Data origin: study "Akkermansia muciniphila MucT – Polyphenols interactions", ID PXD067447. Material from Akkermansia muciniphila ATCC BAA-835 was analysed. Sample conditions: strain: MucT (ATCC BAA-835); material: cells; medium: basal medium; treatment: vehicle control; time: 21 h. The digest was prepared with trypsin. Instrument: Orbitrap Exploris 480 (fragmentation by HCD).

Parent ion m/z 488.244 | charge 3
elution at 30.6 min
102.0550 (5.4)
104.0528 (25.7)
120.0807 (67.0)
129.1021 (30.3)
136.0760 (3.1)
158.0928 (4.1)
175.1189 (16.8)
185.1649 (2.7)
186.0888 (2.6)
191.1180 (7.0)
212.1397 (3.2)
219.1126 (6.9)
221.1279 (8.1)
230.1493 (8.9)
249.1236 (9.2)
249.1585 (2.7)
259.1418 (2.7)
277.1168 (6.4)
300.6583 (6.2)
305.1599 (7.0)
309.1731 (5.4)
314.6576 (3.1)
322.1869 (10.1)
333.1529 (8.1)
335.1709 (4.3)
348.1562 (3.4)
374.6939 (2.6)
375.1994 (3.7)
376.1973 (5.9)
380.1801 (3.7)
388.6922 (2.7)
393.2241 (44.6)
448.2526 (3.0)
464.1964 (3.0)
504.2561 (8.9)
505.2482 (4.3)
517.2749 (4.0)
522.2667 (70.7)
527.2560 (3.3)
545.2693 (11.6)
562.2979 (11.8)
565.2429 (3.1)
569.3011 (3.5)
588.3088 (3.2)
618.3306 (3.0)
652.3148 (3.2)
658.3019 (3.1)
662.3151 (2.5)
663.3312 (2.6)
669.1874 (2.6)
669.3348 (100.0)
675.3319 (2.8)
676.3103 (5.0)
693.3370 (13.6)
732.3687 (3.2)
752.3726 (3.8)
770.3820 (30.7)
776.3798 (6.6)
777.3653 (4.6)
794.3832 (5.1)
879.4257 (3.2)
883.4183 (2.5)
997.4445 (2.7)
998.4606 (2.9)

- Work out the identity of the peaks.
  102.0550: imm(E), 104.0528: imm(M), 120.0807: imm(F), 158.0928: y1-NH3, 175.1189: y1, 186.0888: AN internal, 191.1180: FA-CO internal, 212.1397: b2-H2O, 219.1126: FA internal, 221.1279: TF-CO internal, 230.1493: b2, 249.1236: TF internal, 277.1168: FE internal, 305.1599: y2-NH3, 322.1869: y2, 333.1529: FAN internal, 335.1709: y5++, 348.1562: FEA internal, 376.1973: y3-NH3, 388.6922: b7-H2O++, 393.2241: y3, 448.2526: b4, 464.1964: FANM internal, 504.2561: y4-H2O, 522.2667: y4, 545.2693: b5-NH3, 562.2979: b5, 669.3348: y5, 675.3319: b6-H2O, 676.3103: b6-NH3, 693.3370: b6, 752.3726: y6-H2O, 770.3820: y6, 776.3798: b7-H2O, 777.3653: b7-NH3, 794.3832: b7, 883.4183: y7-H2O

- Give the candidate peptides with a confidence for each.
    TKFANMTFEAFR 0.90
  KTFANMTFEAFR 0.05

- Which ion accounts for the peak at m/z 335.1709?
  m/z 335.1709 is y5++: the last 5 residues (FEAFR), charge 2+.

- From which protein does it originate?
  Uncharacterized protein (Amuc_1704, B2UMG6), residues 242 to 253.